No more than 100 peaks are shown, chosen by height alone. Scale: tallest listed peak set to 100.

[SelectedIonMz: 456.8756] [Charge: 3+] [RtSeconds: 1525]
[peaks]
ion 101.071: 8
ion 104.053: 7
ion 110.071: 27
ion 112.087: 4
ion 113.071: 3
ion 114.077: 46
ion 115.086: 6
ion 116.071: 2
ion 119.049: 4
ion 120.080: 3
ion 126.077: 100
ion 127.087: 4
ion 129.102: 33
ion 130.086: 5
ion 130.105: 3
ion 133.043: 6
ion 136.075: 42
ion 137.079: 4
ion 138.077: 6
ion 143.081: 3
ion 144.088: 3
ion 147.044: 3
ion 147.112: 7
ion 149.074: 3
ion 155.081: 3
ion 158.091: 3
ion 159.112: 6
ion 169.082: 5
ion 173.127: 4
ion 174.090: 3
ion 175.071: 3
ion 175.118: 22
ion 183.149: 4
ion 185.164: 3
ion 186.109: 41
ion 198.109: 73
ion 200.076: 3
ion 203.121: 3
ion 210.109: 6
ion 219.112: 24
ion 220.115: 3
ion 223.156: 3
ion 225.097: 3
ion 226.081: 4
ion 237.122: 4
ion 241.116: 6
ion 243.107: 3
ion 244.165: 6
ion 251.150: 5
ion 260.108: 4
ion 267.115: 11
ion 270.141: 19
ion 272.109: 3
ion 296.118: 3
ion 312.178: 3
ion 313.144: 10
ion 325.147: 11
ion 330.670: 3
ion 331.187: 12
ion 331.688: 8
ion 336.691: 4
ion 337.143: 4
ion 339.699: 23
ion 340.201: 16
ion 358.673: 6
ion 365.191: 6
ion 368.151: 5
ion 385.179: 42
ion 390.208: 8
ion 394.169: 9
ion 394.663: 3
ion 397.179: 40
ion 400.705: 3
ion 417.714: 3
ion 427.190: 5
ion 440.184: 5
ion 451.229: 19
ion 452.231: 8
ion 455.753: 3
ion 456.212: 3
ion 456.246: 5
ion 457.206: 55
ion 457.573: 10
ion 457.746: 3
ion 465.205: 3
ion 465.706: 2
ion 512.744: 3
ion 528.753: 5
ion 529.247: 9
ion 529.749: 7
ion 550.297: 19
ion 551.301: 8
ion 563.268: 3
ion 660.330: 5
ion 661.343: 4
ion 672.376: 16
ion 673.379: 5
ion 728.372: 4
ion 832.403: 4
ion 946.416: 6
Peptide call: YMQNC(cam)PK(cam)SQR
Probability: 0.40
Also possible: nothing close
Measured neutral mass: 1367.605 Da
Assignments:
ion	m/z
Imm-Q	101.071
Imm-M	104.053
Imm-R-NH3	112.087
Imm-C(cam)	133.043
Imm-Y	136.075
Imm-Y isotope	137.079
y1-NH3	158.091
y1	175.118
a2	267.115
y5^2	336.691
y3	390.208
y8-H2O^2	528.753
y8-NH3^2	529.247
y8-NH3^2 isotope	529.749
y5	672.376
y5 isotope	673.379
y6	832.403

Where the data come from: Organisms in this study: Mycobacterium tuberculosis and Homo sapiens. Conditions of this sample: extract: FASP tryptic digest. The proteins underwent trypsin digestion. Instrument used: Q Exactive. Fragmentation used: HCD.